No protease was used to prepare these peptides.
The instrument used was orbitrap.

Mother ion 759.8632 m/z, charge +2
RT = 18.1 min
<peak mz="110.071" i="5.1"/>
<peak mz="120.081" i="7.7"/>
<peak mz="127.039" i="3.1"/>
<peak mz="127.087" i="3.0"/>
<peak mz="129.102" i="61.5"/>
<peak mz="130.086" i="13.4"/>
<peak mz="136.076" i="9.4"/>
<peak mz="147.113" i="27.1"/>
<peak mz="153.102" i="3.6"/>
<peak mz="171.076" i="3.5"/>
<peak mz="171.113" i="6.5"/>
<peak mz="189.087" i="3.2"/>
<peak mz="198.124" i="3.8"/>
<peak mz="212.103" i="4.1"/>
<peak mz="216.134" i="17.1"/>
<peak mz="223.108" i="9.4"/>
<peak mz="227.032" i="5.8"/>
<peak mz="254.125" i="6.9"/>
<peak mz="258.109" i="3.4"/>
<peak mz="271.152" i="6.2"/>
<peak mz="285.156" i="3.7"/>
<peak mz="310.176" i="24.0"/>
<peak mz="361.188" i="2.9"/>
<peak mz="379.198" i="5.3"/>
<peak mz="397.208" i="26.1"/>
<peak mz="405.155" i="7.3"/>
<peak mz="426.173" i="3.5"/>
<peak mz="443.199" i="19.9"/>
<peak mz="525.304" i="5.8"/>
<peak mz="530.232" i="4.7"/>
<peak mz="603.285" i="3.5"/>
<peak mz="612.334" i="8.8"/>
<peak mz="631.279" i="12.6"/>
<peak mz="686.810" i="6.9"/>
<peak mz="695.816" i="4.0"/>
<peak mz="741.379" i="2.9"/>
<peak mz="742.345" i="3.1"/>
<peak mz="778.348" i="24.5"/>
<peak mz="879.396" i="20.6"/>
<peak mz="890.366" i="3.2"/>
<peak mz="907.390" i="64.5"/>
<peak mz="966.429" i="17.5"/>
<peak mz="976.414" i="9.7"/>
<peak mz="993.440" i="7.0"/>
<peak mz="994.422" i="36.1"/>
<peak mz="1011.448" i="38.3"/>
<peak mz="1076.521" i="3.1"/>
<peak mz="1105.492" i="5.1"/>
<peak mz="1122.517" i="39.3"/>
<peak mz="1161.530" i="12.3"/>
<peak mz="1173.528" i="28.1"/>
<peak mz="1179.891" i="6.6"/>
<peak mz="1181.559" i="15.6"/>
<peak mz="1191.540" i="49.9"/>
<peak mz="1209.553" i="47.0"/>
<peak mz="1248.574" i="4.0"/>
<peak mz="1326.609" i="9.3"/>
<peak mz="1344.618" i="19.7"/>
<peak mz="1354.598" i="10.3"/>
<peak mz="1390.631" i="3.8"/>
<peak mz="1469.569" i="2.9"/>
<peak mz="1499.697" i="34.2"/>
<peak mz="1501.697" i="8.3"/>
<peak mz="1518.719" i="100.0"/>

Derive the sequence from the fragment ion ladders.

Precursor at m/z 759.8632 and 2+, hence neutral mass 1517.712 Da.

y series, C-terminal residue first, counted from water plus a proton (19.018):
y1 147.113: +128.095 = K
y2 310.176: +163.063 = Y
y3 397.208: +87.032 = S
y4 525.304: +128.096 = K
y5 612.334: +87.030 = S
y6 741.379: +129.045 = E
y(n) 1076.521: +335.142 = a gap that this step does not resolve
y(n) 1248.574: +172.053 = a gap (could be D + G, in either order)
Last y ion to MH+: 270.15 = a gap (could be N + R, in either order)

The b ions, taken from the N-terminus, build up from a proton (1.007):
b2 271.152: +270.145 = a gap (could be N + R, in either order)
b4 443.199: +172.047 = a gap (could be D + G, in either order)
b5 530.232: +87.033 = S
b6 631.279: +101.047 = T
b7 778.348: +147.069 = F
b8 907.390: +129.042 = E
b9 994.422: +87.032 = S
b10 1122.517: +128.095 = K
b11 1209.553: +87.036 = S
Interval from the last b ion to the full peptide (MH+ less H2O): 291.16 = a gap (could be K + Y, in either order)

What the steps support is <270.145><172.047>STFESKSYK; they leave the rest open.

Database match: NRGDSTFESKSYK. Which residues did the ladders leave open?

270.145: NR, 270.144 by calculation
172.047: GD, 172.048 by calculation
Peptide mass: 1517.711 Da (calculated).

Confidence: very strong, 99%
Ions assigned:
- imm. F, 120.081
- y1-H2O+, 129.102
- y1-NH3+, 130.086
- imm. Y, 136.076
- y1+, 147.113
- internal-ST-H2O, 171.076
- internal-ST, 189.087
- internal-SK-H2O, 198.124
- internal-SK, 216.134
- b2-NH3+, 254.125
- b2+, 271.152
- y2+, 310.176
- y3-H2O+, 379.198
- y3+, 397.208
- b4-NH3+, 426.173
- b4+, 443.199
- y4+, 525.304
- b5+, 530.232
- a6+, 603.285
- y5+, 612.334
- b6+, 631.279
- b12++, 686.810
- y6+, 741.379
- b7+, 778.348
- a8+, 879.396
- b8-NH3+, 890.366
- b8+, 907.390
- a9+, 966.429
- b9-H2O+, 976.414
- b9+, 994.422
- y9+, 1076.521
- b10-NH3+, 1105.492
- b10+, 1122.517
- a11+, 1181.559
- b11+, 1209.553
- y11+, 1248.574
- b12-H2O+, 1354.598
- parent+, 1518.719